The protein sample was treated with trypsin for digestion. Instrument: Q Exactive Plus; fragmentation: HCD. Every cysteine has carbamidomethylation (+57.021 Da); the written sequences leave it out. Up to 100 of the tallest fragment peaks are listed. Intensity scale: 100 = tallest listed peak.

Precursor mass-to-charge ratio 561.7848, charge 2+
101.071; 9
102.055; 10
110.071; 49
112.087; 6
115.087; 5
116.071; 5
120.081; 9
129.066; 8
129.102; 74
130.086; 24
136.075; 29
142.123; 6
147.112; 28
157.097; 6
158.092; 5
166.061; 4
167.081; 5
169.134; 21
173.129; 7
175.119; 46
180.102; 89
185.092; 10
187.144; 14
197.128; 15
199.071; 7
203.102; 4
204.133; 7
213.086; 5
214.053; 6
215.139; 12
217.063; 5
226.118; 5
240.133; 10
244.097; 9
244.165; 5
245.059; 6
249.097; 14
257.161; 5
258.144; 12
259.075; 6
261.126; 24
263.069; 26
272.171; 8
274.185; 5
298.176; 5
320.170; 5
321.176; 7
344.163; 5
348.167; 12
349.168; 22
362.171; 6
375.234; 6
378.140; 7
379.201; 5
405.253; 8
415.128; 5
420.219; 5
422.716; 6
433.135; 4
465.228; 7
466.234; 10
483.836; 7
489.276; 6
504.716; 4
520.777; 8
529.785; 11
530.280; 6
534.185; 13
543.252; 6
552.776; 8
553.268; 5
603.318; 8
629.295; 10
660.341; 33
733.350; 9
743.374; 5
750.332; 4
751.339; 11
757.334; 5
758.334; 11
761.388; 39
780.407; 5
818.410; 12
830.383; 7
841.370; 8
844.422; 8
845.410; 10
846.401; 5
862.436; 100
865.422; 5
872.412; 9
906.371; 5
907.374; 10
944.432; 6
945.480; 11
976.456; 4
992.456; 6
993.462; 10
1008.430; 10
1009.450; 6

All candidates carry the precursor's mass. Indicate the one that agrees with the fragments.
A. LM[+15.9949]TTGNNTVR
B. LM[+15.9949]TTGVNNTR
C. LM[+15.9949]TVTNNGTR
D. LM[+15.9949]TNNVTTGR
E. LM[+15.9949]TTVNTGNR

A, LM[+15.9949]TTGNNTVR.

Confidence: confident, 99%
Matched peaks:
| m/z | ion |
|---|---|
| 175.119 | y(1) |
| 274.185 | y(2) |
| 375.234 | y(3) |
| 489.276 | y(4) |
| 603.318 | y(5) |
| 660.341 | y(6) |
| 761.388 | y(7) |
| 862.436 | y(8) |
| 261.126 | b(2) |
| 362.171 | b(3) |
| 158.092 | y(1)-NH3 |
| 257.161 | y(2)-NH3 |
| 743.374 | y(7)-H2O |
| 844.422 | y(8)-H2O |
| 845.410 | y(8)-NH3 |
| 422.716 | y(8)-H2O^2 |
| 197.128 | b(2)-CH4SO |
| 298.176 | b(3)-CH4SO |
| 344.163 | b(3)-H2O |
| 529.785 | p-CH4SO^2 |
| 552.776 | p-H2O^2 |
| 553.268 | p-NH3^2 |
| 112.087 | R-NH3 immonium |